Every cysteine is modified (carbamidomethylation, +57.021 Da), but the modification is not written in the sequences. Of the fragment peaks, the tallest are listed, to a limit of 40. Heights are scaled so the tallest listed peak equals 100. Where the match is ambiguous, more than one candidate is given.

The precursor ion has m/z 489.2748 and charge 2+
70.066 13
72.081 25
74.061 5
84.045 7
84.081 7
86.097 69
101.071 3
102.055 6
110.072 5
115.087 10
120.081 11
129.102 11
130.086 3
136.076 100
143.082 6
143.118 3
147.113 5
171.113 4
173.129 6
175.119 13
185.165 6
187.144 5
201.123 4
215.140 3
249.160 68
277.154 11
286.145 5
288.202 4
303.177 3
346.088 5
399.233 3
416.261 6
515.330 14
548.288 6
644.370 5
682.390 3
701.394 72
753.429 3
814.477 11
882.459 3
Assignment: YLGEVLQR (secure)
Mods: none; Chemical formula: C44H72N12O13; Theoretical neutral mass: 976.5342 Da; Share of listed intensity explained: 77%; Bonds covered: 7 of 7; Source protein: Mitotic spindle checkpoint protein MAD2 (GL50803_00100955, A8BQB1); Location: 62-69; Measured neutral mass: 976.535 Da; Residues whose order the peaks leave open: none
Fragment matches:
m/z 136.076: Imm-Y
m/z 701.394: y6
m/z 86.097: Imm-L/I
m/z 249.160: a2
m/z 72.081: Imm-V
m/z 515.330: y4
m/z 175.119: y1
m/z 277.154: b2
m/z 814.477: y7
m/z 84.045: Imm-E-H2O
m/z 416.261: y3
m/z 102.055: Imm-E
m/z 644.370: y5
m/z 171.113: LG internal
m/z 303.177: y2
m/z 101.071: Imm-Q
m/z 143.118: LG-CO internal
m/z 399.233: y3-NH3

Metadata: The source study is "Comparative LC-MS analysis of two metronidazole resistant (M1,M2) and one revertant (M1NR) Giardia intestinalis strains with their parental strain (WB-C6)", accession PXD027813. The origin of the sample is Giardia lamblia ATCC 50803. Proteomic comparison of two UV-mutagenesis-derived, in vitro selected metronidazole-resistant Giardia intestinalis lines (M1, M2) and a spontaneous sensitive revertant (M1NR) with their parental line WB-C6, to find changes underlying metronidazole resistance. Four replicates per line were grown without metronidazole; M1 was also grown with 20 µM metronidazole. Recorded for this sample: material: trophozoite cells; medium: TYI-S-33; strain: WB-C6; genotype: parental, metronidazole sensitive. Proteins were subjected to digestion with trypsin. Spectra from Q Exactive Plus, fragmentation method HCD.